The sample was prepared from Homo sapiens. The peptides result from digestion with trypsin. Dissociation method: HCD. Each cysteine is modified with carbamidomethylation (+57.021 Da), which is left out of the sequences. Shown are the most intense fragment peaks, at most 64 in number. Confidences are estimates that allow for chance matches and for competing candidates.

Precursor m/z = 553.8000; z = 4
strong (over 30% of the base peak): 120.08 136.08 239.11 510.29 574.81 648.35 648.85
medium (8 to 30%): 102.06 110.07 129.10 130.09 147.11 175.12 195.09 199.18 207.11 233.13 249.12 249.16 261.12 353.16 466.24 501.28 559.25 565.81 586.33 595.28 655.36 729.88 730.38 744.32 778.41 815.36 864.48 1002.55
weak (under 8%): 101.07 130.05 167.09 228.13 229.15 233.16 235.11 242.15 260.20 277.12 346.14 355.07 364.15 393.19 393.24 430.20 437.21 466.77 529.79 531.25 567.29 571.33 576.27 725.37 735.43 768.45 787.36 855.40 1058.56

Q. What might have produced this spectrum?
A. SARDEQGALLLGHELQSFLK
ID confidence: confident

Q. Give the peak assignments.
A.
- immonium Q, 101.07
- immonium E, 102.06
- immonium H, 110.07
- immonium F, 120.08
- y1-H2O, 129.10
- y1-NH3, 130.09
- y1, 147.11
- int. GAL, 242.15
- y2, 260.20
- b7-NH3++, 364.15
- b4, 430.20
- int. LGHE, 437.21
- y8++, 501.28
- y9++, 529.79
- a5, 531.25
- b5, 559.25
- y10++, 586.33
- b14-H2O++, 730.38
- y6, 735.43
- b7, 744.32
- a8, 787.36
- b8, 815.36
- y7, 864.48
- y9, 1058.56

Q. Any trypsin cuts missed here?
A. 1 left uncut: after R3.

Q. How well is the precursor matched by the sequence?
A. Calc. m/z 553.7985, error +2.8 ppm.